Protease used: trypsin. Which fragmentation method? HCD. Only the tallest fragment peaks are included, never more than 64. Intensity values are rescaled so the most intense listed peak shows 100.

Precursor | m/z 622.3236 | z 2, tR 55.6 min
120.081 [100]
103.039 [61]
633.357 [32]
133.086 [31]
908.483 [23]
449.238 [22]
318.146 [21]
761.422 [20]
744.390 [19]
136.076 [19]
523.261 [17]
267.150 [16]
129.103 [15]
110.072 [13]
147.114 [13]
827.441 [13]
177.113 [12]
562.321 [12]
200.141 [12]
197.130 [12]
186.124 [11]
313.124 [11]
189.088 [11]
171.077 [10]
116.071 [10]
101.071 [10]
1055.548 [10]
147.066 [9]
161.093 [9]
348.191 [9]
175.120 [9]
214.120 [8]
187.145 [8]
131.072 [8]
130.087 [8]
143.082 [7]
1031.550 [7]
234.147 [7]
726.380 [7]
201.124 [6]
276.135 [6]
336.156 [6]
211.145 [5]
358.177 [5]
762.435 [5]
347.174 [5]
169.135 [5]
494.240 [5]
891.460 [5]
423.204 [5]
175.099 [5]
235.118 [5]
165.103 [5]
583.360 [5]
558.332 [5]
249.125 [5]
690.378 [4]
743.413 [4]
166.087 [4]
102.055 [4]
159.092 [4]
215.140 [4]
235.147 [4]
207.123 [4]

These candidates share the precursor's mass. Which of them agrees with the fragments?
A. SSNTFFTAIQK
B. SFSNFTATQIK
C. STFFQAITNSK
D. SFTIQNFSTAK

C; STFFQAITNSK.

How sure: 99%
Peak labels:
147.11: y1
234.15: y2
348.19: y3
449.24: y4
562.32: y5
633.36: y6
761.42: y7
908.48: y8
1055.55: y9
189.09: b2
336.16: b3
129.10: y1-H2O
130.09: y1-NH3
743.41: y7-H2O
744.39: y7-NH3
891.46: y8-NH3
171.08: b2-H2O
318.15: b3-H2O
161.09: a2
187.15: internal-IT-CO
197.13: internal-IT-H2O
215.14: internal-IT
249.13: internal-TF
276.14: internal-FQ
347.17: internal-FQA
423.20: internal-FFQ
494.24: internal-FFQA
101.07: Imm-Q
120.08: Imm-F